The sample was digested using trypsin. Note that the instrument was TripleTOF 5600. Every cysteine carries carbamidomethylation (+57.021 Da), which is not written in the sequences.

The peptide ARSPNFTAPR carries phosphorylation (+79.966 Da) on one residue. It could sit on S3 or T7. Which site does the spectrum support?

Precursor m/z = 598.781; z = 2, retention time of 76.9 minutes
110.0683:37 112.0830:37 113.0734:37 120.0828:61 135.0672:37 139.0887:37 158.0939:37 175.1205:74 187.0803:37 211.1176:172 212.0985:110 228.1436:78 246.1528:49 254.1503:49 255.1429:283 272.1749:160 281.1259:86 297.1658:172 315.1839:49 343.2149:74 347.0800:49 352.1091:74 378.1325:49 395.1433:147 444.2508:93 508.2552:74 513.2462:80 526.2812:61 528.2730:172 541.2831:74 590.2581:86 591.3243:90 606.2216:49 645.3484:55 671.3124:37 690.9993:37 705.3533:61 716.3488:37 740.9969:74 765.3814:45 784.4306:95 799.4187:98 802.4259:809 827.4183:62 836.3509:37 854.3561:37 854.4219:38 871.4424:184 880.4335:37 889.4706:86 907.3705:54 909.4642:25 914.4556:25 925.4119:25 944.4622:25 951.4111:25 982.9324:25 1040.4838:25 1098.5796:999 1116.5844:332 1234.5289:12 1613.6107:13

Agreement with b3 at 395.1433, y4 at 444.2508 and y7 at 802.4259 is found for S3 but not for T7. The site is S3, that is, ARS(ph)PNFTAPR.

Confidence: 99%
What each peak is: y7 802.4259, y2-17 255.1429, y8-98 871.4424, b3-98 297.1658, b2-17 211.1176, y2 272.1749, b3 395.1433, y4 444.2508, y5 591.3243, precursor-17^2+ 590.2581, b2 228.1436, y1 175.1205, y3 343.2149, b5-98 508.2552, b8-98 827.4183, F immonium 120.0828, b8-18 907.3705, b7-18 836.3509, b7 854.3561, y1-17 158.0939, y8-18 951.4111